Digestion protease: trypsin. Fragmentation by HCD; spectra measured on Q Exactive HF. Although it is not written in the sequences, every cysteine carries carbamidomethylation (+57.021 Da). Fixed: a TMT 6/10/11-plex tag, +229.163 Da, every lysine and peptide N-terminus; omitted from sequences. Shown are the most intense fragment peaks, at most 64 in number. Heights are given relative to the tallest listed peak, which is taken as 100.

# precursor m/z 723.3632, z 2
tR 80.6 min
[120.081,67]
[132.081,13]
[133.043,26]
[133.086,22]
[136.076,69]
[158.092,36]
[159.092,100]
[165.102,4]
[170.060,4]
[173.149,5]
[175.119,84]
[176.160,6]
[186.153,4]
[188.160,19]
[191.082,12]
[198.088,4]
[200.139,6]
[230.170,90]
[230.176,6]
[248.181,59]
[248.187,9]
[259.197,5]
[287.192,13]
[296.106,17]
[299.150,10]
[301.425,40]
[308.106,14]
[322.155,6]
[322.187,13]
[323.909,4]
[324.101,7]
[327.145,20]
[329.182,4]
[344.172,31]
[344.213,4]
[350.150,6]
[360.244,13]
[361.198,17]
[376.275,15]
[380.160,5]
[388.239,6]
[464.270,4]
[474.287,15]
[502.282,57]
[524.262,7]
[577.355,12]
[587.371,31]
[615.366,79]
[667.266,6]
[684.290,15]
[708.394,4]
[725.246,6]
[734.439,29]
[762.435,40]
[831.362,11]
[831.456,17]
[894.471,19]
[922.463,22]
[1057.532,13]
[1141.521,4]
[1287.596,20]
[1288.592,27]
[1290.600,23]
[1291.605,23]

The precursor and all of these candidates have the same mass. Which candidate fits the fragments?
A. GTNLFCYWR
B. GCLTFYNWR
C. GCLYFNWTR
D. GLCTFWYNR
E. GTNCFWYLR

The answer is GTNLFCYWR, option A. b and y ions matched in the spectrum: 11 for A, 3 for B, 2 for C, 2 for D and 4 for E.

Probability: 99%
Ions assigned:
| m/z | ion |
|---|---|
| 175.12 | y1 |
| 361.20 | y2 |
| 524.26 | y3 |
| 684.29 | y4 |
| 831.36 | y5 |
| 287.19 | b1 |
| 388.24 | b2 |
| 502.28 | b3 |
| 615.37 | b4 |
| 762.44 | b5 |
| 922.46 | b6 |
| 158.09 | y1-NH3 |
| 344.17 | y2-NH3 |
| 667.27 | y4-NH3 |
| 1141.52 | y8-H2O |
| 259.20 | a1 |
| 360.24 | a2 |
| 474.29 | a3 |
| 587.37 | a4 |
| 734.44 | a5 |
| 894.47 | a6 |
| 296.11 | int CY-CO |
| 308.11 | int FC |
| 322.16 | int YW-CO |
| 324.10 | int CY |
| 329.18 | int TNL |
| 350.15 | int YW |
| 120.08 | imm(F) |
| 133.04 | imm(C(cam)) |
| 136.08 | imm(Y) |
| 159.09 | imm(W) |
| 230.17 | cleaved tag |